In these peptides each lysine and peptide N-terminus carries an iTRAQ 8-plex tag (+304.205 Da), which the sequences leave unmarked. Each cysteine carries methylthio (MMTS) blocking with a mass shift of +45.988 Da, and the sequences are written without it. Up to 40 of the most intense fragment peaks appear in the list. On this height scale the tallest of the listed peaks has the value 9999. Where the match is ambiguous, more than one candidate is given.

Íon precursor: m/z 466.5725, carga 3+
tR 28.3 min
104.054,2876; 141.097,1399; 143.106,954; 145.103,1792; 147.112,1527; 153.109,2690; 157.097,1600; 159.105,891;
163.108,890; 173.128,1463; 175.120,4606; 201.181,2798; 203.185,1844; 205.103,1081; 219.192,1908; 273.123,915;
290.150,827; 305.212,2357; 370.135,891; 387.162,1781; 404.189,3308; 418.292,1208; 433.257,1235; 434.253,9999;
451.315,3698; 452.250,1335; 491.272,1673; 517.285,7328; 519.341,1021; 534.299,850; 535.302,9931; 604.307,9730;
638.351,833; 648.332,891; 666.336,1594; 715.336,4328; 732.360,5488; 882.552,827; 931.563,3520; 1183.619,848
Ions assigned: y(1) +R at 175.120 | y(2) +D at 290.150 | y(3) +N at 404.189 | y(5) +SL at 604.307 | y(6) +Q at 732.360 | b(1) +E at 434.253 | b(2) +T at 535.302 | b(3) +M at 666.336 | y(2)-NH3 at 273.123 | y(3)-NH3 at 387.162 | y(6)-NH3 at 715.336 | b(2)-H2O at 517.285 | b(3)-H2O at 648.332 | a(3) at 638.351 | immonium M at 104.054 | cleaved tag at 305.212
Proposed peptides:
- ETMQSLNDR 0.99
Modified residues: only the fixed ones; Theoretical neutral mass: 1396.6923 Da; Error: +2.4 ppm; Intensity explained: 64%; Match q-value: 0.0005; Precursor neutral mass: 1396.696 Da; Residues whose order the peaks leave open: S5-L6

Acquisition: The sample was taken from Homo sapiens. The peptides come from proteins digested with trypsin. Instrument | TripleTOF 5600.